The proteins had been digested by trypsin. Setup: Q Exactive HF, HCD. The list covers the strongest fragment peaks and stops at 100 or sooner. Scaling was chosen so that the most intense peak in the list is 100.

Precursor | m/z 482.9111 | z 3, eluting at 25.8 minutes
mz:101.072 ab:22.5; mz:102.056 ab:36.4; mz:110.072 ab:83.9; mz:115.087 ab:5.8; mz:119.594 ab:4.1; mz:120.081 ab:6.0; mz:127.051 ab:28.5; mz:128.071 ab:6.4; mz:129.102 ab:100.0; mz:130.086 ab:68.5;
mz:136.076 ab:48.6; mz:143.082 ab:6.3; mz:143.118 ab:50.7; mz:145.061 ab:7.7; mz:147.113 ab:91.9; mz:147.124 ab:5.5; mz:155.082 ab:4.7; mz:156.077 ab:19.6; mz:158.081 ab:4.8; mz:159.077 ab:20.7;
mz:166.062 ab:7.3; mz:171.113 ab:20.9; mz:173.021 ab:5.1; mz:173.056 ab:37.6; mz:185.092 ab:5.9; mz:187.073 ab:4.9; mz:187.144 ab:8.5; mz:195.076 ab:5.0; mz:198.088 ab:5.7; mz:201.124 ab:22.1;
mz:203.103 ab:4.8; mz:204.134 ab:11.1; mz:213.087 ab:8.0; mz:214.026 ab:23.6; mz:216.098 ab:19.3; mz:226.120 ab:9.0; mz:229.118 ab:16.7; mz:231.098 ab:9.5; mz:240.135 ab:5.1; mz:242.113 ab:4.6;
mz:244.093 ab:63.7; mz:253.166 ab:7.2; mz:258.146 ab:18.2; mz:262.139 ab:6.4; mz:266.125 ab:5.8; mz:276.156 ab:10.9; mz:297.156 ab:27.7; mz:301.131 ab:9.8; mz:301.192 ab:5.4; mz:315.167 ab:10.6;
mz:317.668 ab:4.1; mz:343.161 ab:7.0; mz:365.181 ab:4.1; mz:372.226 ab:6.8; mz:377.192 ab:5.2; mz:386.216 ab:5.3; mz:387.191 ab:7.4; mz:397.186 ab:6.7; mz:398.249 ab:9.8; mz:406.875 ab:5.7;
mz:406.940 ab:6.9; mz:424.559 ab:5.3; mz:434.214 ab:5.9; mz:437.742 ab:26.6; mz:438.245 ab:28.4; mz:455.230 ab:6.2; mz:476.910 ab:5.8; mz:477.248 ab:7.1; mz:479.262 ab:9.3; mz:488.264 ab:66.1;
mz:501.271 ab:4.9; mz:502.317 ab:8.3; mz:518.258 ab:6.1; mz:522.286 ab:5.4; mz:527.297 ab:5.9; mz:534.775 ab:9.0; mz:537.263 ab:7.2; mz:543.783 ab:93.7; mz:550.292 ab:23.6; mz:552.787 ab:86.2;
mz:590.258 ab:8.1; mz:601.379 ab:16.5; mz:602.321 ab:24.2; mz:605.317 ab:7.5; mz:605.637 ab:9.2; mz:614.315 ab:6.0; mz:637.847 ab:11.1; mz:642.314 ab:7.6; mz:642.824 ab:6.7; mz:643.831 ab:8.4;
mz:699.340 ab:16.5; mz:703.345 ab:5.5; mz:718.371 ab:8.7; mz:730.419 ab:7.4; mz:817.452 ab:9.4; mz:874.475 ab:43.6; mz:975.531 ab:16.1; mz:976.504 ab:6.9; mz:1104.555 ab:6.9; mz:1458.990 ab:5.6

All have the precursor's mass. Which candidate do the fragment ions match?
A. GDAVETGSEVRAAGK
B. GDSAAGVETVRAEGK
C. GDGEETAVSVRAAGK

Best fit: A

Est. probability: 99%
Assignments:
* 147.113 = y1
* 204.134 = y2
* 601.379 = y6
* 301.192 = y6^2+
* 730.419 = y7
* 817.452 = y8
* 874.475 = y9
* 437.742 = y9^2+
* 975.531 = y10
* 488.264 = y10^2+
* 1104.555 = y11
* 552.787 = y11^2+
* 602.321 = y12^2+
* 173.056 = b2
* 244.093 = b3
* 343.161 = b4
* 129.102 = y1-H2O
* 130.086 = y1-NH3
* 258.146 = y3-NH3
* 479.262 = y10-H2O^2+
* 543.783 = y11-H2O^2+
* 145.061 = a2
* 216.098 = a3
* 315.167 = a4
* 476.910 = precursor-H2O^3+
* 115.087 = int(AA-CO)
* 143.082 = int(AA)
* 143.118 = int(AV-CO)
* 159.077 = int(TG)
* 171.113 = int(AV)
* 187.073 = int(DA)
* 201.124 = int(VE-CO)
* 203.103 = int(ET-CO)
* 213.087 = int(ET-H2O)
* 229.118 = int(VE)
* 231.098 = int(ET)
* 387.191 = int(VETG)
* 102.056 = E immonium
* 438.245 = y9^2+ iso1
* 477.248 = precursor-H2O^3+ iso1
Further peaks fit a co-eluting peptide: IRQEDGQGPRPSSIEEK (4+, m/z 482.25): y2 276.156, b3 398.249, b4 527.297, y5 605.317, b6 699.340